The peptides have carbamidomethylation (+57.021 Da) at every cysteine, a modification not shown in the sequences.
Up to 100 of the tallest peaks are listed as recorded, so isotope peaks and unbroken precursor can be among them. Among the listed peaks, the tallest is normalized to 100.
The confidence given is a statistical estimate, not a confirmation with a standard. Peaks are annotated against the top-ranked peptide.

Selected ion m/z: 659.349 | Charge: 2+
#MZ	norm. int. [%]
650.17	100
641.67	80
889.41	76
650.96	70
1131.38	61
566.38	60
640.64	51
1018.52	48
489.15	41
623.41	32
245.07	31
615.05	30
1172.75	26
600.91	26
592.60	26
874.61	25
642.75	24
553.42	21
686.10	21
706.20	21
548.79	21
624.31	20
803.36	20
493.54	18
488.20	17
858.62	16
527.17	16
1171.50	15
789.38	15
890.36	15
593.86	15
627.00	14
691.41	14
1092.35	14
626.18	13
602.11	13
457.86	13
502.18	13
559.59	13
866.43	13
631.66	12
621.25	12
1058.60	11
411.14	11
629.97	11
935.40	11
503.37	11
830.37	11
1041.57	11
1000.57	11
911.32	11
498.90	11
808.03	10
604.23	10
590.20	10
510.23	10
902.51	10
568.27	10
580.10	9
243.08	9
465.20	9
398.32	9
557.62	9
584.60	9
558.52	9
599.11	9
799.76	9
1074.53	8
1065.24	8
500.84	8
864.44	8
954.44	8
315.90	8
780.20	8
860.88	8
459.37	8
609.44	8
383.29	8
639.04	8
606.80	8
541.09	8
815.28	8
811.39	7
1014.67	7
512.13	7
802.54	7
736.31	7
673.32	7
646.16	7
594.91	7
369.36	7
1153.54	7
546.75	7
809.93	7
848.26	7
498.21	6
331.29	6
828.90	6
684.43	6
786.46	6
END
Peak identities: 488.20: y4; 673.32: y6; 889.41: y8; 1018.52: y9; 1131.38: y10; 566.38: y10++; 830.37: b8; 1058.60: b10; 1171.50: b11; 243.08: y2-NH3; 411.14: b4-H2O; 498.21: b5-H2O; 1153.54: b11-H2O; 650.17: p-H2O++; 890.36: y8 13C
First choice: SVLESENADLIK
Estimated probability: 0.99
Also possible: none
Calculated monoisotopic mass: 1316.6824 Da; Backbone bonds with an ion: 7 of 11; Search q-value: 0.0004; Organism: Ceratopteris richardii

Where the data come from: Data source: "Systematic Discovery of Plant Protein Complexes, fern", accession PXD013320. The sample originates from Ceratopteris richardii. The sample: run type: fraction series; material: frond extract; extract: native extract, size exclusion chromatography. Proteins were subjected to digestion with trypsin. The experiment used Orbitrap Fusion as its mass spectrometer. Fragment tolerance: 0.5 m/z.